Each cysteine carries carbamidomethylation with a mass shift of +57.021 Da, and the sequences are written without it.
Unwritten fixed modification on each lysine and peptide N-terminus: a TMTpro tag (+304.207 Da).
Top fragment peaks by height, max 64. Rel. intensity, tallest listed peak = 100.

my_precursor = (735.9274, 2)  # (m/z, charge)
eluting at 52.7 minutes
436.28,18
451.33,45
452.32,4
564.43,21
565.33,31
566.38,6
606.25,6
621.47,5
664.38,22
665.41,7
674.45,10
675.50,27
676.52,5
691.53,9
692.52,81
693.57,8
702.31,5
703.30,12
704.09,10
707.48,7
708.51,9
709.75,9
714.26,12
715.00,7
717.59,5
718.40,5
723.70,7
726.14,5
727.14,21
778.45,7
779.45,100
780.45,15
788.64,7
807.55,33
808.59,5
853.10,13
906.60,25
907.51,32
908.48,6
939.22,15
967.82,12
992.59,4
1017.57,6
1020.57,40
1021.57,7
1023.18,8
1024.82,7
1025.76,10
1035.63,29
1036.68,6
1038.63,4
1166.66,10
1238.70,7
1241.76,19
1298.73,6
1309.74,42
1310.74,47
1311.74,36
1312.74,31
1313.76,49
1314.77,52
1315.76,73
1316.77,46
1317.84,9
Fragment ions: b4 779.45 | y3 692.52 | y1 451.33 | b6 1020.57 | y4 807.55 | b5 907.51 | b2 565.33 | y6 1035.63 | y3-NH3 675.50 | y5 906.60 | b3 664.38 | y2 564.43 | prec-H2O(2+) 727.14 | b1 436.28 | b4 M+1 780.45 | y3-H2O 674.45 | y3 M+1 693.57 | b6 M+1 1021.57 | b3 M+1 665.41 | b5 M+1 908.48 | y6 M+1 1036.68 | y6-H2O 1017.57 | b2 M+1 566.38 | y4 M+1 808.59 | y3-NH3 M+1 676.52 | y1 M+1 452.32 | a6 992.59
Peptide candidates: {"MEVDQLK": 0.99}
Chemical formula: C52[13C]14H113N11[15N]4O19S
Calculated monoisotopic mass: 1469.8409 Da
Precursor mass error: -0.4 ppm
Intensity explained: 50%
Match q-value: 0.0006
Protein match: Guanine nucleotide-binding protein G(T) subunit gamma-T1 (GNGT1, P63211)

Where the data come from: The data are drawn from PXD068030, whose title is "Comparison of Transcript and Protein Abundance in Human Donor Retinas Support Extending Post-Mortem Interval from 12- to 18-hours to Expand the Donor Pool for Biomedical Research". organism=Homo sapiens. Recorded for this sample: material: retina (macular punch inferior to fovea); mixed in multiplex: post-mortem interval 12 h and 18 h, 7 donors; fraction: high pH fraction 26% acetonitrile. Peptides were produced with trypsin as the protease. Precursors were fragmented using CID; instrument: Orbitrap Eclipse. The fragment scans are low resolution (about ±0.5 m/z).